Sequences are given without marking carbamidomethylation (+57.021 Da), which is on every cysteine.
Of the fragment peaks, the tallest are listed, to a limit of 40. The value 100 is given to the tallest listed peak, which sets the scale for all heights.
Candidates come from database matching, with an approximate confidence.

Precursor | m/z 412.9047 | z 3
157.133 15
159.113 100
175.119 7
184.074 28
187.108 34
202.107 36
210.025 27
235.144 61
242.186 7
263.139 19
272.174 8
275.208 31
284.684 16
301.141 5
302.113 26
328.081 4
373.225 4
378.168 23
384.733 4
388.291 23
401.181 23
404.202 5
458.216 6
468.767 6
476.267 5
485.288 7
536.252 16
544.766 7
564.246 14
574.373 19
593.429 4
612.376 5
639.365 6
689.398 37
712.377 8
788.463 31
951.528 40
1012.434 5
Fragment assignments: a2 159.113, b2 187.108, internal-VY-CO 235.144, internal-IK 242.186, internal-VY 263.139, y2 275.208, internal-DW 302.113, internal-YVD 378.168, y3 388.291, internal-VDW 401.181, y7(2+) 476.267, internal-YVDW 564.246, y4 574.373, y5 689.398, y6 788.463, y7 951.528
Top hit: VSVYVDWIKK, very strong
Mods: none | Formula: C60H93N13O15 | Theoretical neutral mass: 1235.6914 Da | Precursor mass error: +0.7 ppm | Cleavages seen: 7 of 9 | Protein match: Hepatocyte growth factor-like protein isoform X1 (LOC106566001, A0A1S3LE48) | Position in protein: 716-725 | Protein's organism: Salmo salar | Observed mass: 1235.692 Da

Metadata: This sample is of Salmo salar origin. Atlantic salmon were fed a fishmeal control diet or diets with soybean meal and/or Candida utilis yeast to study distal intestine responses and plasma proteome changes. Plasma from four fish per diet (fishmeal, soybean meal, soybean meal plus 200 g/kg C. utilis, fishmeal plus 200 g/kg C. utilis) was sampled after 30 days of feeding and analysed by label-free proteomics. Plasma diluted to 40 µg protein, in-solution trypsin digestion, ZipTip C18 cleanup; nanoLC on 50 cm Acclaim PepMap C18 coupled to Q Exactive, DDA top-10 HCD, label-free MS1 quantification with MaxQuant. Sample conditions: material: blood plasma. Proteins were subjected to digestion with trypsin. The instrument in this experiment was Q Exactive.